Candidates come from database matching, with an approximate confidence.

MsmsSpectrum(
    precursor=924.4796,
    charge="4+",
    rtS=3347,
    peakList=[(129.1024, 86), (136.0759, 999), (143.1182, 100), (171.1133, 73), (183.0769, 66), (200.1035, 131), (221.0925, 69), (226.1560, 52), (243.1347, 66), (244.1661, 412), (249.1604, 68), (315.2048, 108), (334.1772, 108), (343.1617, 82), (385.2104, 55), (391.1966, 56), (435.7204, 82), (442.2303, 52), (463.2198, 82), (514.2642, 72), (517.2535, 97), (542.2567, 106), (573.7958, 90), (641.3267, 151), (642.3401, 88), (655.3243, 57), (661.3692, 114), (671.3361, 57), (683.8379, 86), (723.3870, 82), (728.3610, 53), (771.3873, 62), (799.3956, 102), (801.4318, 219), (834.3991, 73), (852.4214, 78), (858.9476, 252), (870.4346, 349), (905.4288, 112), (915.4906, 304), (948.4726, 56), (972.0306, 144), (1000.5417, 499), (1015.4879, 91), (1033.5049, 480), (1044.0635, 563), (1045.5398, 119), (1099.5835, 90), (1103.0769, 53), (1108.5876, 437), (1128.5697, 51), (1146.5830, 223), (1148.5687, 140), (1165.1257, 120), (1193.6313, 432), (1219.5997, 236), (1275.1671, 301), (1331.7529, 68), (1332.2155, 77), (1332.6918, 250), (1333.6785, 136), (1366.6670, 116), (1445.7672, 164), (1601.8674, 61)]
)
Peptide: AQDGGIVSAAYIYGLESGLLDGVIIADKEDGFAAAPK - very strong
Modifications: none; Monoisotopic mass: 3693.8778 Da; Mass error: +3.1 ppm; Explained intensity: 85%; Protein match: Coenzyme F420 hydrogenase subunit beta (fruB, Q6LXG6); Measured neutral mass: 3693.889 Da
Peak labels: y1-H2O at 129.1024 | imm(Y) at 136.0759 | int. GI-CO at 143.1182 | int. GI at 171.1133 | b2-NH3 at 183.0769 | b2 at 200.1035 | int. YG at 221.0925 | y2-H2O at 226.1560 | int. LE at 243.1347 | y2 at 244.1661 | y3 at 315.2048 | int. IYG at 334.1772 | int. DGGI at 343.1617 | int. LDGV at 385.2104 | int. YGLE at 463.2198 | a6 at 514.2642 | b6 at 542.2567 | b7 at 641.3267 | y7 at 661.3692 | y14^2 at 723.3870 | b8 at 728.3610 | b9 at 799.3956 | y16^2 at 801.4318 | b10-H2O at 852.4214 | y17^2 at 858.9476 | b10 at 870.4346 | y18^2 at 915.4906 | y19^2 at 972.0306 | y20^2 at 1000.5417 | b11-H2O at 1015.4879 | b11 at 1033.5049 | y21^2 at 1044.0635 | y22-H2O^2 at 1099.5835 | y22^2 at 1108.5876 | b12-H2O at 1128.5697 | b12 at 1146.5830 | y11 at 1148.5687 | y23^2 at 1165.1257 | y24^2 at 1193.6313 | y12 at 1219.5997 | y25^2 at 1275.1671 | y13 at 1332.6918 | b14 at 1366.6670 | y14 at 1445.7672 | y16 at 1601.8674

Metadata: The study covers Nitratidesulfovibrio vulgaris str. Hildenborough and Methanococcus maripaludis S2. Recorded for this sample: treatment: monoculture; material: whole cells; medium: CCMA medium, anaerobic, 37 °C; time: stationary phase. Protease: trypsin. Mass spectrometer: Orbitrap Exploris 480. Fragmentation method: HCD.